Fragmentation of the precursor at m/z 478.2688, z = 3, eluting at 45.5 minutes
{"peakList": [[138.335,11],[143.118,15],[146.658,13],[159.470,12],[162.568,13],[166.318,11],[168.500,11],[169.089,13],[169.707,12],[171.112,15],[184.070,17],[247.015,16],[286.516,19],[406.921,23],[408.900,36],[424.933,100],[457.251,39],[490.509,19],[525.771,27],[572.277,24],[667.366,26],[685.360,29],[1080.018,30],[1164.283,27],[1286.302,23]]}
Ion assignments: 457.251 = y4 | 572.277 = y5 | 685.360 = y6 | 525.771 = y9^2 | 667.366 = y12^2 | 171.112 = b2 | 143.118 = a2
Sequence: VALVHEVLDGQPR
Probability: 0.99
PTMs: none
Molecular formula: C63H105N19O19
Calculated mass: 1431.7834 Da
Bonds covered: 6 of 12
Protein match: Phosphopantetheine adenylyltransferase (coaD, A0A2K8UBI3)
Organism: Candidatus Thiodictyon
Observed mass: 1431.785 Da

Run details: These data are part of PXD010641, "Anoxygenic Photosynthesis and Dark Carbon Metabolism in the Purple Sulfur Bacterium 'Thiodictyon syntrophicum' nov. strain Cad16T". Sample organism: Candidatus Thiodictyon syntrophicum str. Cad16. For digestion, trypsin was used. Fragmentation by HCD; spectra measured on Q Exactive.